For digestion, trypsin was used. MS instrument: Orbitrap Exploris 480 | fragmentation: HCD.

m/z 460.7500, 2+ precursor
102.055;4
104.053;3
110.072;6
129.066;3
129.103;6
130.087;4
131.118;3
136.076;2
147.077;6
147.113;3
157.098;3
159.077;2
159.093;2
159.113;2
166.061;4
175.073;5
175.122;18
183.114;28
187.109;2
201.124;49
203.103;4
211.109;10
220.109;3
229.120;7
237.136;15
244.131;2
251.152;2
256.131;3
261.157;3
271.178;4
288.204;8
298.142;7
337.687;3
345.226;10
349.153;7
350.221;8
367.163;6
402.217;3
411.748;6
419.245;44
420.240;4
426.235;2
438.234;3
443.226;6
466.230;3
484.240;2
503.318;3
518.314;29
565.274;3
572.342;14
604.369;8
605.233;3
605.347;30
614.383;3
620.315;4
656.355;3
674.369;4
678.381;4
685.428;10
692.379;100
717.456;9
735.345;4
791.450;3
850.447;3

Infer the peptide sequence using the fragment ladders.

The precursor is at m/z 460.7500, its charge is 2+, and its neutral mass is 919.485 Da.

The y series is read from the C-terminus and starts from water plus a proton (19.018):
y1 175.122: +156.104 = R
y2 288.204: +113.082 = L/I
y3 419.245: +131.041 = M
y4 518.314: +99.069 = V
y5 605.347: +87.033 = S
y6 692.379: +87.032 = S
y7 791.450: +99.071 = V
Subtract the last y ion from the whole peptide (MH+): 129.04 = E

Spectrum assigned to EVSSVMIR (calc. 919.480 Da). Note that the steps do not separate L from I.

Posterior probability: 99%
Peaks accounted for:
a1: 102.055
immonium M: 104.053
internal SS-CO: 147.077
internal VS-CO: 159.113
internal SS: 175.073
y1: 175.122
internal VS: 187.109
a2: 201.124
b2-H2O: 211.109
b2: 229.120
y2-NH3: 271.178
y2: 288.204
b3-H2O: 298.142
y6-H2O 2+: 337.687
y3-NH3: 402.217
y3: 419.245
b5-H2O: 484.240
y4: 518.314
y5: 605.347
y6-H2O: 674.369
y6: 692.379
y7: 791.450